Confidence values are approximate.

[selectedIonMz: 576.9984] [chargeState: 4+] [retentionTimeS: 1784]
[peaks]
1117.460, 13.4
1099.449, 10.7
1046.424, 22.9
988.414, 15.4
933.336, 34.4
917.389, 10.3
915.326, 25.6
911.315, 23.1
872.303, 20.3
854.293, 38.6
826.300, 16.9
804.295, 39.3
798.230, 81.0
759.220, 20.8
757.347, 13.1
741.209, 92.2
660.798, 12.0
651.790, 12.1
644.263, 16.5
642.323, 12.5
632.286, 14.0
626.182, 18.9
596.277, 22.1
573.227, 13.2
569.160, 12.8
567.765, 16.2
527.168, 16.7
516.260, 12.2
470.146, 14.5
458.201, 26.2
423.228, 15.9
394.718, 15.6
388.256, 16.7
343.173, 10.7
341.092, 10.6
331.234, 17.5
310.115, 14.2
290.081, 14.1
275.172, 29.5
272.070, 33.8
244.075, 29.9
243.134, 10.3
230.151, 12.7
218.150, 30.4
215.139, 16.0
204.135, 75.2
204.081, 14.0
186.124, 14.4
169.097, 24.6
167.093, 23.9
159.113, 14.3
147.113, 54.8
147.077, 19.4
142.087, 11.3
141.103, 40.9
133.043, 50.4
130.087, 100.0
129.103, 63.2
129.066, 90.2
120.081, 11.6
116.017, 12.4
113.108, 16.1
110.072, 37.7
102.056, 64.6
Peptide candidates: {"EC[+57.0215]C[+57.0215]HGDLLEC[+57.0215]ADD[+57.0215]RADLAK": "outside chance, 25%", "EC[+57.0215]C[+57.0215]HGDLLEC[+57.0215]ADDRAD[+57.0215]LAK": "outside chance, 20%", "EC[+57.0215]C[+57.0215]HGDLLEC[+57.0215]AD[+57.0215]DRADLAK": "outside chance, 20%"}
Assignments under the best match: 147.11 y1, 218.15 y2, 331.23 y3, 423.23 y7^2, 516.26 y9^2, 596.28 y10^2, 660.80 y11^2, 290.08 b2, 759.22 b6, 872.30 b7, 129.10 y1-18, 130.09 y1-17, 651.79 y11-18^2, 272.07 b2-18, 569.16 b4-18, 626.18 b5-18, 741.21 b6-18, 854.29 b7-18, 102.06 a1, 310.12 internal HGD, 343.17 internal RAD, 470.15 internal C[+57.0215]HGD, 110.07 immonium H, 133.04 immonium C(cam)

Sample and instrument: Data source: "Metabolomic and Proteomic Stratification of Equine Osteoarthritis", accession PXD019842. The biological material was derived from Equus caballus. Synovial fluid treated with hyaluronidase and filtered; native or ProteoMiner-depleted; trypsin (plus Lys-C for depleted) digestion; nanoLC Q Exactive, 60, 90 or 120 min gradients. Recorded for this sample: material: synovial fluid; extract: native (no depletion). The digestion used trypsin. The experiment used Q Exactive as its mass spectrometer.